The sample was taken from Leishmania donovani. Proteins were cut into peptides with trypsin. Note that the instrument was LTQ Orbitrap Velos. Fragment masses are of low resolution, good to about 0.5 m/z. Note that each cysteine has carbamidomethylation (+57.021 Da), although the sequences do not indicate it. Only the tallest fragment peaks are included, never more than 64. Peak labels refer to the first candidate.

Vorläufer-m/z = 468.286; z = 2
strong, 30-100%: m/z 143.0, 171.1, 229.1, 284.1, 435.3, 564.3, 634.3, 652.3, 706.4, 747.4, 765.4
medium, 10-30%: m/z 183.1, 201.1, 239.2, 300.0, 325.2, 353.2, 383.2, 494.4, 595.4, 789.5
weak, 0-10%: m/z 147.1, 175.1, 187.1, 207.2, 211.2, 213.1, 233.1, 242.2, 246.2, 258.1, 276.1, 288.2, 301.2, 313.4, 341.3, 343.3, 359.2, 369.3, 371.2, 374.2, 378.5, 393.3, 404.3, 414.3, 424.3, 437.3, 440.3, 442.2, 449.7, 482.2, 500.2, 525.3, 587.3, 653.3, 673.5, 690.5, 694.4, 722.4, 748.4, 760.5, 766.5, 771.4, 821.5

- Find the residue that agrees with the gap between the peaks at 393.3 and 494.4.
  That is a gap of 101.1, so it matches threonine (T) (residue mass 101.0).

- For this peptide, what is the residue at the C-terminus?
  Residue: lysine (K).

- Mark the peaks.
  y7 = 765.4; y6 = 652.3; b2 = 171.1; a2 = 143.0; y2-NH3 = 229.1; b3 = 284.1; b8 = 789.5; y5 = 595.4; y4 = 494.4; y7^2+ = 383.2; b4 = 341.3; y7-H2O^2+ = 374.2; y7 13C = 766.5; b5-H2O = 424.3; y3 = 393.3; y2 = 246.2; y1 = 147.1; b5 = 442.2; y6 13C = 653.3; b8-H2O = 771.4; b6-H2O = 525.3; a5 = 414.3; b7 = 690.5

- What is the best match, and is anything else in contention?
  GILGTTFVK, secure

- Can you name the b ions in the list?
  b2, b3, b4, b5, b7 and b8.